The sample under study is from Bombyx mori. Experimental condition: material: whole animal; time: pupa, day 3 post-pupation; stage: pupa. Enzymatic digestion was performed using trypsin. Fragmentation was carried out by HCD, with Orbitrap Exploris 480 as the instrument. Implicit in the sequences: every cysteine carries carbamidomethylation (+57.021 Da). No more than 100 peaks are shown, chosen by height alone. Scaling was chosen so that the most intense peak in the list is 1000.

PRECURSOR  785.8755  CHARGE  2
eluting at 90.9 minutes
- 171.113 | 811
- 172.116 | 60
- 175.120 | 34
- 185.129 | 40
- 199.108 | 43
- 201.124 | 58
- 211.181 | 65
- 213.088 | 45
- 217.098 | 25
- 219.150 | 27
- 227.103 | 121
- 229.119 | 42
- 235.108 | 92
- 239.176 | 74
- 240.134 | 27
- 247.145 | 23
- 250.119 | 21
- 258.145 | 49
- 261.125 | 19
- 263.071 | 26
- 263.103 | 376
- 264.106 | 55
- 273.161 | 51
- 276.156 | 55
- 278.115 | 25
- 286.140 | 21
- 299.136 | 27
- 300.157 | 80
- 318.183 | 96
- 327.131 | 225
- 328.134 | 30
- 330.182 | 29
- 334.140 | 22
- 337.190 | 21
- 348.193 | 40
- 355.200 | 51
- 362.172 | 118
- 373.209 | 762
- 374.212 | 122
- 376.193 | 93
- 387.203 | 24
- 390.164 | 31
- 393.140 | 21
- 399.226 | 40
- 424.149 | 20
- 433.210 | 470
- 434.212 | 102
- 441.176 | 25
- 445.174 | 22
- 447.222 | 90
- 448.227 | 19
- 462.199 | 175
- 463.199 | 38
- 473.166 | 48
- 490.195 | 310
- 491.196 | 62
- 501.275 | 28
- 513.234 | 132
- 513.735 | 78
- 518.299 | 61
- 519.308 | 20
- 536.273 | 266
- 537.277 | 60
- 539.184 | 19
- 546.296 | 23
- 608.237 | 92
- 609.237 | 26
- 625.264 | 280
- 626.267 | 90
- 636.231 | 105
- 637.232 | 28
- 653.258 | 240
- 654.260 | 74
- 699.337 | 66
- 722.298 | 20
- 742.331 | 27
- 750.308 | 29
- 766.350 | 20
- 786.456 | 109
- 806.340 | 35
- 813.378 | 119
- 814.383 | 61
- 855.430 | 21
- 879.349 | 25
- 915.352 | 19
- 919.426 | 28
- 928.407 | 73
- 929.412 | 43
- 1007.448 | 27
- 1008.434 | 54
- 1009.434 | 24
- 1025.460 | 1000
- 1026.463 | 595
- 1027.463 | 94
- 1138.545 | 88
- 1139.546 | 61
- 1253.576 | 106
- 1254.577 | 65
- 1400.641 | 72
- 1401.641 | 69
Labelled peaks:
y2 276.156
y3 373.209
y4 536.273
y5 699.337
y6 813.378
y7 928.407
y8 1025.460
y8²⁺ 513.234
y9 1138.545
y10 1253.576
y11 1400.641
b2 171.113
b3 318.183
b4 433.210
b5 546.296
y2-H2O 258.145
y3-H2O 355.200
y8-H2O 1007.448
y8-NH3 1008.434
a5 518.299
internal PE-CO 199.108
internal DI-CO 201.124
internal PD 213.088
internal VF-CO 219.150
internal PE 227.103
internal DI 229.119
internal FD-CO 235.108
internal VF 247.145
internal NY-CO 250.119
internal YP 261.125
internal FD 263.103
internal NY 278.115
internal PDN 327.131
internal VFD 362.172
internal YPE 390.164
internal DNY 393.140
internal NYY 441.176
internal PDNY 490.195
internal PDNYY 653.258
internal PDNYYP 750.308
b2 iso1 172.116
internal FD iso1 264.106
internal PDN iso1 328.134
y3 iso1 374.212
b4 iso1 434.212
internal PDNY iso1 491.196
y8²⁺ iso1 513.735
y4 iso1 537.277
internal PDNYY iso1 654.260
y6 iso1 814.383
y7 iso1 929.412
y8-NH3 iso1 1009.434
y8 iso1 1026.463
y8 iso2 1027.463
y9 iso1 1139.546
y10 iso1 1254.577
y11 iso1 1401.641
Candidate peptides: {"AVFDIPDNYYPEK": "99%"}
Modified residues: none | Precursor error: +0.8 ppm | Intensity explained: 79% | Cleavages seen: 10 of 12 | Taxon: Bombyx mori | Measured neutral mass: 1569.736 Da | Order not shown by the fragments: A1-V2, E12-K13